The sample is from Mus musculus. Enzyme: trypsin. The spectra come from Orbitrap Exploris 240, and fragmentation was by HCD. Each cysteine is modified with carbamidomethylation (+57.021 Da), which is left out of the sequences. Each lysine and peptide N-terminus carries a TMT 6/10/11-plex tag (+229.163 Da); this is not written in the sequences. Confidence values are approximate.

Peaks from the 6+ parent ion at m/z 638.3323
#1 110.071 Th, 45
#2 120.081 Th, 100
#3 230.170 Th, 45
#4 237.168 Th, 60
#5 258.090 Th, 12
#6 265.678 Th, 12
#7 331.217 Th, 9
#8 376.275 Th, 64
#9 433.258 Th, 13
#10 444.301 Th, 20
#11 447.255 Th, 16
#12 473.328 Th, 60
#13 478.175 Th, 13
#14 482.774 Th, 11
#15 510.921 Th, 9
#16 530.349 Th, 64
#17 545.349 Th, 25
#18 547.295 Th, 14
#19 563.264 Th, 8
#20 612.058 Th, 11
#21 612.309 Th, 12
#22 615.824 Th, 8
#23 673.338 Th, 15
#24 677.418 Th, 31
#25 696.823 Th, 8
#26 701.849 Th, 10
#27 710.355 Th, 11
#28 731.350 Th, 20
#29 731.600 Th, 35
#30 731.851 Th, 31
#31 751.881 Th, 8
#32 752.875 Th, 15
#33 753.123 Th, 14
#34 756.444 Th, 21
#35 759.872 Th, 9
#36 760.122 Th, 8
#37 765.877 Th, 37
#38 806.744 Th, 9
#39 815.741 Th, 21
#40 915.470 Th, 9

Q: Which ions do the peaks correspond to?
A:
immonium H	110.071
immonium F	120.081
intact tag	230.170
y2^2+	237.168
int. PC	258.090
y3^2+	265.678
b1	331.217
y1	376.275
b2	444.301
b7^2+	447.255
y2	473.328
int. PCYG	478.175
b8^2+	482.774
b13^3+	510.921
y3	530.349
b3	545.349
b9^2+	547.295
b10^2+	615.824
b11^2+	673.338
y4	677.418
b12^2+	701.849
b6	756.444
b13^2+	765.877
b18^3+	815.741
int. PYCHK	915.470

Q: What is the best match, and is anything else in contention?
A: TLTPGGHAEHDGQPYCHKPCYGILFGPK
How sure: 0.99
Other possibilities: none

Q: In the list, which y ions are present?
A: y1, y2, y3 and y4.

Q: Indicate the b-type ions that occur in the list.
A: b1, b2, b3, b6, b7, b8, b9, b10, b11, b12, b13 and b18.